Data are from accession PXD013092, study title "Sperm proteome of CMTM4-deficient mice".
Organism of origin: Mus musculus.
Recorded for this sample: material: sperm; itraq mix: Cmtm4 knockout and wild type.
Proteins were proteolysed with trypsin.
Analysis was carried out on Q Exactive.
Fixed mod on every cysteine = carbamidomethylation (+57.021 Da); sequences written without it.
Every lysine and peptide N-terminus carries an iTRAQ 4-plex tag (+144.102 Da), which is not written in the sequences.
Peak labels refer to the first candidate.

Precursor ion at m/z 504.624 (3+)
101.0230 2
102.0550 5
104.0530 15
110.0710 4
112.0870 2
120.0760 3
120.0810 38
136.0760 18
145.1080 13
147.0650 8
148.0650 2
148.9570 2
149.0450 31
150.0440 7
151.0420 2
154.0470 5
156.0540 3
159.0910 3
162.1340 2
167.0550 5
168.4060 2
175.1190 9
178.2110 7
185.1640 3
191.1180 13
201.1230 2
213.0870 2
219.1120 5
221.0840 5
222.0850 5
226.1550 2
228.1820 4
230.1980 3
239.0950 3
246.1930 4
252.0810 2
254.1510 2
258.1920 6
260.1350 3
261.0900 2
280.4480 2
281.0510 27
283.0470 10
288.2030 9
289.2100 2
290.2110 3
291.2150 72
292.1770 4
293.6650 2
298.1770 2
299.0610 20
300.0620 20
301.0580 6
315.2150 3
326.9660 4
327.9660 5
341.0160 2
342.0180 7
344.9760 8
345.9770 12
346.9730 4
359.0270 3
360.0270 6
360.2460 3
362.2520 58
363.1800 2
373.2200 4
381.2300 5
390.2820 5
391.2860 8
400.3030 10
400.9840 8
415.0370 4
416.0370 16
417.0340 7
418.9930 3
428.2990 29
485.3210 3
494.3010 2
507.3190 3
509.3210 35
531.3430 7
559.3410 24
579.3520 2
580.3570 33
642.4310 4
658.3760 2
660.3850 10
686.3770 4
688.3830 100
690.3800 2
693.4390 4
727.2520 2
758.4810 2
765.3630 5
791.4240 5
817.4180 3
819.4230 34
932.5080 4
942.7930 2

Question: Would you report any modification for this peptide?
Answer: No, none to report.

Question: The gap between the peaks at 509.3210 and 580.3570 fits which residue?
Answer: The spacing comes out at 71.0360. That corresponds to alanine (A), residue mass 71.0371.

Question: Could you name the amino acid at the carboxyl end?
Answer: K (lysine).

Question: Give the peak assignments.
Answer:
mz,ion
102.06,imm E
104.05,imm M
120.08,imm F
145.11,whole tag
191.12,internal AF-CO
219.11,internal AF
230.20,a1
258.19,b1
261.09,internal ME
291.22,y1
315.22,b2
362.25,y2
400.30,a3
428.30,b3
509.32,y3
531.34,a4
559.34,b4
580.36,y4
660.39,a5
688.38,b5
693.44,y5
791.42,a6
819.42,b6
932.51,b7

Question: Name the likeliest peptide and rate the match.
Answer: LGLMEMIAFAK
Chance of being right: 99%
Could also be: nothing close

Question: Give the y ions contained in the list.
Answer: y1, y2, y3, y4 and y5.

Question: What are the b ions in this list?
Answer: b1, b2, b3, b4, b5, b6 and b7.